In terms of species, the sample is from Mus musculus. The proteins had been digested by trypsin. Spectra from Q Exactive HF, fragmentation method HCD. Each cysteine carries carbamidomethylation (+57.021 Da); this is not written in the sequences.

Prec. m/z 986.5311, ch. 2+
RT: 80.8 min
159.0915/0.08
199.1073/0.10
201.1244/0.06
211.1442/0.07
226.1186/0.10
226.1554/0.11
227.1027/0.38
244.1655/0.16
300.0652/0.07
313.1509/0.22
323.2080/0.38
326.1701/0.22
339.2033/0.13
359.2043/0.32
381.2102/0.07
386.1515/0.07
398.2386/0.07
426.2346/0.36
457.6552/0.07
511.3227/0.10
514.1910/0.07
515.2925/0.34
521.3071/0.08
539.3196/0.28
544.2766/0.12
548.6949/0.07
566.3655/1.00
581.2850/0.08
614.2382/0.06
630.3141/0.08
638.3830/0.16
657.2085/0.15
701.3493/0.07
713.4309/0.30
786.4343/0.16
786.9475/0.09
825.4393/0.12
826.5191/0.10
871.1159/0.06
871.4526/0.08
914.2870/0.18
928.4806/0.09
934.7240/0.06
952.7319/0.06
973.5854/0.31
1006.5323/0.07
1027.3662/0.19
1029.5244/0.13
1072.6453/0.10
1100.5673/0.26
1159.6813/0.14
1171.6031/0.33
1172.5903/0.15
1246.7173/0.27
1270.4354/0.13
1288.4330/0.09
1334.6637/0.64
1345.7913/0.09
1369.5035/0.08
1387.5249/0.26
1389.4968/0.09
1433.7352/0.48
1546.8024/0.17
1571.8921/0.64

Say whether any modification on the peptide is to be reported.
No, there is none to report.

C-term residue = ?
R, that is, arginine.

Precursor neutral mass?
Result 1971.048 Da; calc: (m/z − 1.00728) × 2.

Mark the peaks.
y3 +PSR (359.2043); y5 +GV (515.2925); y6 +D (630.3141); y7 +A (701.3493); y9 +NL (928.4806); y10 +T (1029.5244); y11 +A (1100.5673); y12 +A (1171.6031); y13 +Y (1334.6637); y14 +V (1433.7352); y15 +L (1546.8024); b3 +SPQ (313.1509); b4 +L (426.2346); b5 +L (539.3196); b6 +V (638.3830); b5-H2O (521.3071); a4 (398.2386); a5 (511.3227); PQL internal (339.2033)

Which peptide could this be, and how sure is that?
SPQLLVYAATNLADGVPSR
Probability: 0.99

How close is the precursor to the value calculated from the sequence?
Theory gives m/z 986.5285; the error is then +2.6 ppm.

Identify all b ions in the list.
b3, b4, b5 and b6.

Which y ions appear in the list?
y3, y5, y6, y7, y9, y10, y11, y12, y13, y14 and y15.